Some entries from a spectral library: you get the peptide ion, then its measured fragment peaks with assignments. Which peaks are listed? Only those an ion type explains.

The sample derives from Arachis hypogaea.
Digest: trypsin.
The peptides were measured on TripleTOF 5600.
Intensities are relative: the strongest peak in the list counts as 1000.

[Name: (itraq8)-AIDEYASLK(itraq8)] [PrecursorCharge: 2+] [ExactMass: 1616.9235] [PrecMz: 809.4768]
mz & Abund & annotation \\
1242.698 & 324 & y(8) \\
1129.606 & 176 & y(7) \\
1054.524 & 281 & b(7) \\
1014.571 & 309 & y(6) \\
996.578 & 175 & y(6)-18 \\
967.489 & 311 & b(6) \\
896.451 & 335 & b(5) \\
733.414 & 338 & b(4) \\
722.472 & 423 & y(4) \\
651.437 & 317 & y(3) \\
604.352 & 481 & b(3) \\
564.402 & 174 & y(2) \\
489.343 & 253 & b(2) \\
451.322 & 1000 & y(1) \\
376.246 & 730 & b(1) \\
348.256 & 232 & a(1) \\
305.215 & 481 & tag ion \\
//
Match confidence: 0.99

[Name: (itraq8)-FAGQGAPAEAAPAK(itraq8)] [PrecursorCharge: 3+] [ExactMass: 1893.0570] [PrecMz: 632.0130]
mz & Abund & annotation \\
836.452 & 362 & b(6) \\
765.412 & 1000 & b(5) \\
761.479 & 267 & y(5) \\
708.407 & 273 & b(4) \\
690.443 & 289 & y(4) \\
619.408 & 420 & y(3) \\
523.311 & 516 & b(2) \\
522.354 & 586 & y(2) \\
452.282 & 705 & b(1) \\
451.318 & 514 & y(1) \\
//
Match confidence: 0.99